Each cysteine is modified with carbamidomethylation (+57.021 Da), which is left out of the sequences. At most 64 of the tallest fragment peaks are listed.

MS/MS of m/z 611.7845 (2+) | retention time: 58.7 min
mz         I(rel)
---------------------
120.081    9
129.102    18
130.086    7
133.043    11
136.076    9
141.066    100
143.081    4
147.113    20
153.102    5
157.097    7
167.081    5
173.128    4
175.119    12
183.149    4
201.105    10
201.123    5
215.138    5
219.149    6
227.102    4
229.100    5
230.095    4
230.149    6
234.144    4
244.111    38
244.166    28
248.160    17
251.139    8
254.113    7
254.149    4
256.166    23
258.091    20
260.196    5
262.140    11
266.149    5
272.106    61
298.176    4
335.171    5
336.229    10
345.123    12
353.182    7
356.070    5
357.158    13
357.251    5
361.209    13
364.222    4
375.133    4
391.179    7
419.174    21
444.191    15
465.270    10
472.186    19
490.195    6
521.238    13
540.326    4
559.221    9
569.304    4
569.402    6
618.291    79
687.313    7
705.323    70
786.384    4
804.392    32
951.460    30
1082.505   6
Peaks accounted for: Imm-F at 120.081, y1-18 at 129.102, y1-17 at 130.086, Imm-C(cam) at 133.043, b1 at 141.066, y1 at 147.113, internal PC-28 at 230.095, a2 at 244.111, internal PC at 258.091, y2 at 262.140, b2 at 272.106, internal SPC at 345.123, internal PCV at 357.158, y3 at 361.209, internal CVD at 375.133, a3 at 391.179, b3 at 419.174, internal VSPC at 444.191, internal PCVD at 472.186, y4 at 521.238, y5 at 618.291, y6-18 at 687.313, y6 at 705.323, y7-18 at 786.384, y7 at 804.392, y8 at 951.460, y9 at 1082.505
Best match: (carb)-PMFVSPCVDK, probability 0.99
Modified residues: carbamylation on the N-terminus
Elemental formula: C53H83N13O16S2
Calculated monoisotopic mass: 1221.5522 Da
Share of listed intensity explained: 71%
Cleavages seen: 9 of 9
Species: Homo sapiens
Observed mass: 1221.554 Da

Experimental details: The sample was sourced from Homo sapiens. Sample conditions: clinical group: histologically normal; time: adult; material: CD4+ T cells; extract: basic reversed-phase peptide fractionation; method: basic reversed-phase fractionation, LTQ Orbitrap Elite; fraction: 12. The digest was prepared with trypsin. Fragmentation mode: HCD.